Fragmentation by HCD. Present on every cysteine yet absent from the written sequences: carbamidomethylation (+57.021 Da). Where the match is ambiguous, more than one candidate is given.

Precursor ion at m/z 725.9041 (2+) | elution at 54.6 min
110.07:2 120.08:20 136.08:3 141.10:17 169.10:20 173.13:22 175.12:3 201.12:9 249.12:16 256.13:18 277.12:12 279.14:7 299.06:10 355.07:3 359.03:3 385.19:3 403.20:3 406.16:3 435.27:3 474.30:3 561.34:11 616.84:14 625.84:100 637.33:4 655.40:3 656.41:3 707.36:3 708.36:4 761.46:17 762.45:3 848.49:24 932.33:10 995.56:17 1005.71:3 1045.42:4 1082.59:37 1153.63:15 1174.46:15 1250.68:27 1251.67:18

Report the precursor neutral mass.
1449.794 Da, i.e. (m/z − 1.00728) × 2.

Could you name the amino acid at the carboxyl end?
It is arginine (R).

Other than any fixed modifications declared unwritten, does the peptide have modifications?
None to report.

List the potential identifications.
TVPASFSSLSSLVR
Chance of being right: 0.99

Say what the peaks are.
imm F: 120.08
internal PA-CO: 141.10
internal PA: 169.10
a2+: 173.13
y1+: 175.12
b2+: 201.12
internal PAS: 256.13
internal PASF: 403.20
y4+: 474.30
y5+: 561.34
y12-H2O++: 616.84
y12++: 625.84
y6-H2O+: 656.41
y7+: 761.46
y8+: 848.49
y9+: 995.56
y10+: 1082.59
y11+: 1153.63
y12+: 1250.68

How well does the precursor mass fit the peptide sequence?
The error is +7.5 ppm, given a calculated m/z of 725.8986.